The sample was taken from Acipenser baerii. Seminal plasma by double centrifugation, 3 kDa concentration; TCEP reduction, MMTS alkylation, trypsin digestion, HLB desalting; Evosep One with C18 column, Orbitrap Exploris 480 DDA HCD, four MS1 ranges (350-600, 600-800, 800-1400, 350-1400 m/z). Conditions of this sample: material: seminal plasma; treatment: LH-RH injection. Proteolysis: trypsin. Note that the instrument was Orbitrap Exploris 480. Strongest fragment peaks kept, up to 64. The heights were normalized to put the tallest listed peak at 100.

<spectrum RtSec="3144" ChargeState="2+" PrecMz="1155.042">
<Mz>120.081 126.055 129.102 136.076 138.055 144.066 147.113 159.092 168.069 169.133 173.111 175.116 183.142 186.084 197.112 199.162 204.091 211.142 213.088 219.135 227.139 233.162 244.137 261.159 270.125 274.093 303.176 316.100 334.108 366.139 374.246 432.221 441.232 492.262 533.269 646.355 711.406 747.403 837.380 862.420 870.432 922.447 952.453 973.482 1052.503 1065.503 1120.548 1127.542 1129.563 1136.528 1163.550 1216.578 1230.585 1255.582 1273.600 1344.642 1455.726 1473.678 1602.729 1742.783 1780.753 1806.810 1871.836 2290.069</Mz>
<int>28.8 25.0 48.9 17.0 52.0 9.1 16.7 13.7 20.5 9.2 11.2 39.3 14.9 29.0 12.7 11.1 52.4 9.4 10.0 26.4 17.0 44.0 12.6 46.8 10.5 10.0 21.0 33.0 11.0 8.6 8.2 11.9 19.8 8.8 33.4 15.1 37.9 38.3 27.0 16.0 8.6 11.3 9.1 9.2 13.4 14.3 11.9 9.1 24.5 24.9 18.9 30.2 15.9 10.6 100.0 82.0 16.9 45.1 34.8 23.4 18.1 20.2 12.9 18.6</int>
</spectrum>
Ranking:
1. FIIEGM[Oxidation]EEAGSN[Ammonia-loss]GLDTLTEQR	moderate
Fragment matches:
120.081: Imm-F
175.116: y1
233.162: a2
261.159: b2
303.176: y2
334.108: internal EGM[Oxidation]
374.246: b3
432.221: y3
533.269: y4
646.355: y5
747.403: y6
862.420: y7
1129.563: y10
1216.578: y11
1255.582: y12-H2O
1273.600: y12
1344.642: y13
1473.678: y14
1602.729: y15
1742.783: y17-CH4SO
1806.810: y17
1871.836: y18-CH4SO